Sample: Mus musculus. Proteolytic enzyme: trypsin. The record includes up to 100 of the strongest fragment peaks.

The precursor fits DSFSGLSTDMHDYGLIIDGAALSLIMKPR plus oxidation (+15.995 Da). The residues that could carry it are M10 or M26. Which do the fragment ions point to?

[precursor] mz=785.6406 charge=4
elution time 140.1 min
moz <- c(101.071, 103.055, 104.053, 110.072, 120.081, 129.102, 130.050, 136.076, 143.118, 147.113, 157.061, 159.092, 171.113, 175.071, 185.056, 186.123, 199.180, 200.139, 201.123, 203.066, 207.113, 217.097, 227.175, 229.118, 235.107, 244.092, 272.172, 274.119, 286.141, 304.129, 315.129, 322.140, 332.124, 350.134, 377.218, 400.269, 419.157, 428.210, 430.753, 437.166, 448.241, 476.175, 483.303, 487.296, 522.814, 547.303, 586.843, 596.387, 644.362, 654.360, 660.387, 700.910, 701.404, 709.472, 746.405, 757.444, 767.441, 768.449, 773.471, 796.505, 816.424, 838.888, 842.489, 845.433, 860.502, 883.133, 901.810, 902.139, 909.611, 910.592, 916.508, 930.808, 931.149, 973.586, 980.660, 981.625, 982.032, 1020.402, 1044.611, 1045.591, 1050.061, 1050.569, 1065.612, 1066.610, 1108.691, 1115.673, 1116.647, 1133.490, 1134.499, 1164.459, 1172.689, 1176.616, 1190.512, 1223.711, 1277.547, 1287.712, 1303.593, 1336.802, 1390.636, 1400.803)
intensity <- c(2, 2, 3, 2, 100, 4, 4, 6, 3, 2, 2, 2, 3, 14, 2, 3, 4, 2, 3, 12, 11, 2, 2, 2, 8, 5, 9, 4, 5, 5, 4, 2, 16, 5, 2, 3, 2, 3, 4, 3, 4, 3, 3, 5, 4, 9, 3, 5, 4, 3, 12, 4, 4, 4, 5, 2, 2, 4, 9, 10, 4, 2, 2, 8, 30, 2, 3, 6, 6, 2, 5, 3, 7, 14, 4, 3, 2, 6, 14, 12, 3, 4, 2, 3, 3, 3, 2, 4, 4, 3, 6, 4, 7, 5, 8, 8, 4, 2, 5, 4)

y7 at 860.502, y8 at 973.586 and y9 at 1044.611 can be explained by M26 but not by M10. DSFSGLSTDMHDYGLIIDGAALSLIM(+15.99)KPR, modified at M26.

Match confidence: 99%
Peaks accounted for: 272.172: y2 +PR | 400.269: y3 +K | 547.303: y4 +M(+15.99) | 660.387: y5 +I | 773.471: y6 +L | 860.502: y7 +S | 430.753: y7++ | 973.586: y8 +L | 487.296: y8++ | 1044.611: y9 +A | 522.814: y9++ | 1115.673: y10 +A | 1172.689: y11 +G | 586.843: y11++ | 1287.712: y12 +D | 644.362: y12++ | 1400.803: y13 +I | 700.910: y13++ | 757.444: y14++ +I | 842.489: y16++ +GL | 1050.061: y19++ +HDY | 901.810: y25+++ | 930.808: y26+++ +S | 203.066: b2 +DS | 350.134: b3 +F | 437.166: b4 +S | 483.303: y4-CH4SO | 596.387: y5-CH4SO | 709.472: y6-CH4SO | 796.505: y7-CH4SO | 1108.691: y11-CH4SO | 1223.711: y12-CH4SO | 1336.802: y13-CH4SO | 185.056: b2-H2O | 332.124: b3-H2O | 419.157: b4-H2O | 476.175: b5-H2O | 175.071: a2 | 322.140: a3 | 143.118: GL-CO internal | 171.113: GL internal | 199.180: LI-CO internal | 201.123: LS internal | 207.113: SF-CO internal | 217.097: SF-H2O internal | 227.175: LI internal | 229.118: ID internal | 235.107: SF internal | 244.092: DGA internal | 286.141: IDG internal | 315.129: DGAA internal | 104.053: immonium M | 110.072: immonium H | 120.081: immonium F | 136.076: immonium Y | 902.139: y25+++ iso1 | 931.149: y26+++ iso1 | 1050.569: y19++ iso1